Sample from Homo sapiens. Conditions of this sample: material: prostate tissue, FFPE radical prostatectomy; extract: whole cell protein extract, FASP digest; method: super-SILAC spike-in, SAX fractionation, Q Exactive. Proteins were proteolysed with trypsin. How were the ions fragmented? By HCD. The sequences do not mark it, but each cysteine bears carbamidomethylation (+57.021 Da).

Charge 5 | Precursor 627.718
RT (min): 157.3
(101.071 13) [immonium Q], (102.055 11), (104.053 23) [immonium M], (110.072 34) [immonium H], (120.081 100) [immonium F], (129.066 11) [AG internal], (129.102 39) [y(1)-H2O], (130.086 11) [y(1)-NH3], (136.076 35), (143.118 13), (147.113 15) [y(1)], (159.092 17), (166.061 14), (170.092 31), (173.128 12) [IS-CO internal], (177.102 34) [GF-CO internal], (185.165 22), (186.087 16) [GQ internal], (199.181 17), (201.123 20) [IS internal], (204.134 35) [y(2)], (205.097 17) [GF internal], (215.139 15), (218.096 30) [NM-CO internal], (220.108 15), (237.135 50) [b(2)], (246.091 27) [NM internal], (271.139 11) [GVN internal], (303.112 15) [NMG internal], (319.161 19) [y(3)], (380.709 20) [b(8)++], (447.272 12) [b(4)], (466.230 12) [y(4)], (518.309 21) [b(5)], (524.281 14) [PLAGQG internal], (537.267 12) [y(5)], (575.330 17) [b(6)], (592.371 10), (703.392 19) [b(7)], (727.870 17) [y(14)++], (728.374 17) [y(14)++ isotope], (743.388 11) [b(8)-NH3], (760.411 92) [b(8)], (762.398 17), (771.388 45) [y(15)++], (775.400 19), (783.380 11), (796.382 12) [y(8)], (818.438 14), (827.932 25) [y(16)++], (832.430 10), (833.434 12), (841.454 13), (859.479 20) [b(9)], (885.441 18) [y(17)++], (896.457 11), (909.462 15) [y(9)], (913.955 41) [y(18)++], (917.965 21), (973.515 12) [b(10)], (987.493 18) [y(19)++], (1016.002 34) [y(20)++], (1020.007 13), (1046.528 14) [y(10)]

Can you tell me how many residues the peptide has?
The peptide is 31 residues long.

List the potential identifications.
VHPLAGQGVNMGFGDISSLAHHLSTAAFN[+0.9840]GK
Probability: 0.99

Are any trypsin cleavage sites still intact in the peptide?
Missed cleavages: none.

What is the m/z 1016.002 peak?
The identity of the m/z 1016.002 peak is y(20)++: the last 20 residues (GFGDISSLAHHLSTAAFNGK), charge 2+.

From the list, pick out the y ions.
y1, y2, y3, y4, y5, y8, y9, y10, y14, y15, y16, y17, y18, y19 and y20.

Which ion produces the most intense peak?
The peak at m/z 120.081 comes from immonium F, that is, the immonium ion of phenylalanine.